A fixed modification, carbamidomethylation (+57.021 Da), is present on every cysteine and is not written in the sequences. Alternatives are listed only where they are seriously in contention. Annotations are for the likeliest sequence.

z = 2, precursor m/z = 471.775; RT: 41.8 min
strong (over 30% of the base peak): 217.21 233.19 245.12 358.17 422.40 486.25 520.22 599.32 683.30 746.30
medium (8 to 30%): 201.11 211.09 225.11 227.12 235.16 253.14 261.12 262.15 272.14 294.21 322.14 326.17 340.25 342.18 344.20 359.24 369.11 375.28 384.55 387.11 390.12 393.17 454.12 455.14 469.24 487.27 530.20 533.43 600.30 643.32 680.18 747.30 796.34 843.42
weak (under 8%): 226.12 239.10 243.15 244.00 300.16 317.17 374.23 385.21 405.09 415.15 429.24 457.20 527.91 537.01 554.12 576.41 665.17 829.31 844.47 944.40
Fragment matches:
272.14,y2-H2O
300.16,y5^2+
326.17,b3-H2O
344.20,b3
422.40,y7^2+
429.24,a4
457.20,b4
469.24,y4-NH3
486.25,y4
487.27,y4 13C
599.32,y5
600.30,y5 13C
746.30,y6
747.30,y6 13C
843.42,y7
844.47,y7 13C
Peptide matches:
1. VPFLPVDR (prob. 0.99)
PTMs: none; Molecular formula: C45H71N11O11; Theoretical neutral mass: 941.5335 Da; Explained intensity: 36%; Protein match: 3-oxo-glucose-6-phosphate:glutamate aminotransferase (ntdA, O07566); Residues: 67-74; Organism: Bacillus subtilis; Order taken from the database: P5-R8

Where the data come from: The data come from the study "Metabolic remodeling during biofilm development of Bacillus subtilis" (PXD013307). Taxon: Bacillus subtilis subsp. subtilis NCIB 3610 = ATCC 6051 = DSM 10. Experimental condition: strain: NCIB 3610; material: pellicle biofilm cells; time: 32 h. The proteins underwent trypsin digestion. Frag. method: HCD. Fragment tolerance: 0.5 m/z.